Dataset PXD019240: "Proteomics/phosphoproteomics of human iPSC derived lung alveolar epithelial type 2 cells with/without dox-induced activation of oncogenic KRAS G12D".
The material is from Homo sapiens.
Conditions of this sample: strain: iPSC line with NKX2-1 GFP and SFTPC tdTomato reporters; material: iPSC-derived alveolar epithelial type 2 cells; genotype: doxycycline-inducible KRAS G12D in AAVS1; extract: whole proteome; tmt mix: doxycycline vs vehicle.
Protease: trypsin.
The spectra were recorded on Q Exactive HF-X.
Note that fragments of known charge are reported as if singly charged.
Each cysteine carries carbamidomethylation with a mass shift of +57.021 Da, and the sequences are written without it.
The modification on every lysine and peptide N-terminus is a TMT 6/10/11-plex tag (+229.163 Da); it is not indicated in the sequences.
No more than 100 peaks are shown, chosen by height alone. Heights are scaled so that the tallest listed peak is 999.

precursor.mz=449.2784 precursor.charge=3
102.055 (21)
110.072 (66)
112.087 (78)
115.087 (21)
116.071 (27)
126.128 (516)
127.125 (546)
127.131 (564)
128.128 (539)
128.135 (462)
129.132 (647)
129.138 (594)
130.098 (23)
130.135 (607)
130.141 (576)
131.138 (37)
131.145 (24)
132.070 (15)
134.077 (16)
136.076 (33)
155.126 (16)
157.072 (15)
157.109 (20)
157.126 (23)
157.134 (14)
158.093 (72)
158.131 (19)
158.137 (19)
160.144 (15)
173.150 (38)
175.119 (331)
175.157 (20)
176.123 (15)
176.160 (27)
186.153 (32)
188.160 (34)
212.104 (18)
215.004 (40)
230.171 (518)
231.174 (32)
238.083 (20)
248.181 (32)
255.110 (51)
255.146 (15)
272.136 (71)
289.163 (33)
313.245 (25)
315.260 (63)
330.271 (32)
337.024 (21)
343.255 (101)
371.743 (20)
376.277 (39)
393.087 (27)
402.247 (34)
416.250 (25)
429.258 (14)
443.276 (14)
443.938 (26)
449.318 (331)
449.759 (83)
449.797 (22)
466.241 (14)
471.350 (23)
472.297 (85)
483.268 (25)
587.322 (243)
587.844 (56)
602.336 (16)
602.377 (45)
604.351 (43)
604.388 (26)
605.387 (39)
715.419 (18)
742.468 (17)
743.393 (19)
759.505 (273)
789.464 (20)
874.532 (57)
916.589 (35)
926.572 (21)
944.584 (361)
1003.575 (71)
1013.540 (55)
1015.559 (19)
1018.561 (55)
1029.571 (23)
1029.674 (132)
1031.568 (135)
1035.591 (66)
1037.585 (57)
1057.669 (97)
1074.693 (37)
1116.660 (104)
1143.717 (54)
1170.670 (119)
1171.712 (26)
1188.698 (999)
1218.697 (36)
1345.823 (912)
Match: LEDKLNR, 99%
Molecular formula: C53[13C]8H106N14[15N]2O17; Error: +0.2 ppm; Explained intensity: 73%; Protein: Nuclear receptor-binding protein (NRBP1, Q9UHY1); Protein positions: 468-474; Species: Homo sapiens; Precursor neutral mass: 1344.813 Da
Identified fragments: 102.055 -> Imm-E, 112.087 -> Imm-R-NH3, 126.128 -> reporter, 127.125 -> reporter, 127.131 -> reporter, 128.128 -> reporter, 128.135 -> reporter, 129.132 -> reporter, 129.138 -> reporter, 130.135 -> reporter, 130.141 -> reporter, 131.138 -> reporter, 131.145 -> reporter, 157.109 -> y1-H2O, 158.093 -> y1-NH3, 175.119 -> y1, 176.123 -> y1 M+1, 230.171 -> cleaved tag, 231.174 -> cleaved tag M+1, 272.136 -> y2-NH3, 289.163 -> y2, 315.260 -> a1, 343.255 -> b1, 371.743 -> y4-NH3^2, 402.247 -> y3, 429.258 -> y5-NH3^2, 443.276 -> p-H2O^3, 472.297 -> b2, 587.322 -> b3, 602.336 -> int(EDK), 715.419 -> int(EDKL), 759.505 -> y4, 874.532 -> y5, 916.589 -> a4, 926.572 -> b4-H2O, 944.584 -> b4, 1003.575 -> y6, 1029.674 -> a5, 1057.669 -> b5, 1143.717 -> a6, 1171.712 -> b6, 1345.823 -> p